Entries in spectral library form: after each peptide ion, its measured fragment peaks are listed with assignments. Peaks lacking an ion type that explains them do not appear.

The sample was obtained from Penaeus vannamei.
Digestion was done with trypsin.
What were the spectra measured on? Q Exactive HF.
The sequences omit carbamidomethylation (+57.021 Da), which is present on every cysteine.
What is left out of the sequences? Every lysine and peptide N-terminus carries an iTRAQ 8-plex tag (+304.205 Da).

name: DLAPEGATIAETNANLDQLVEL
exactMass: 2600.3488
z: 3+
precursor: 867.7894
604.357,100 "b3"
243.134,81 "y2-18"
1041.549,36 "b8-18"
197.129,34 "internal-TI-18"
1059.558,27 "b8"
958.512,22 "b7"
533.321,20 "b2"
420.236,19 "b1"
229.118,19 "internal-LD"
830.446,19 "b5"
132.102,16 "y1"
201.123,14 "internal-LD-28"
357.177,14 "internal-LDQ"
1172.646,13 "b9"
261.144,12 "y2"
284.125,12 "internal-PEG"
887.474,11 "b6"
1243.677,11 "b10"
244.092,9 "internal-DQ"
1372.725,8 "b11"
305.209,8 "intact tag"
228.135,8 "internal-NL"
1154.622,7 "b9-18"
215.139,7 "internal-TI"
201.088,6 "internal-AE"
185.164,6 "internal-LV-28"
227.103,6 "internal-PE"
101.071,5 "immonium Q"
216.098,5 "internal-TN"
102.055,5 "immonium E"
576.362,4 "a3"
213.160,4 "internal-LV"
186.087,4 "internal-NA"
242.150,4 "internal-QL"
187.144,4 "internal-TI-28"
355.160,4 "internal-APEG"
287.134,4 "internal-TNA"
200.139,3 "internal-NL-28"
471.217,3 "internal-NLDQ"
END
Confidence: 0.99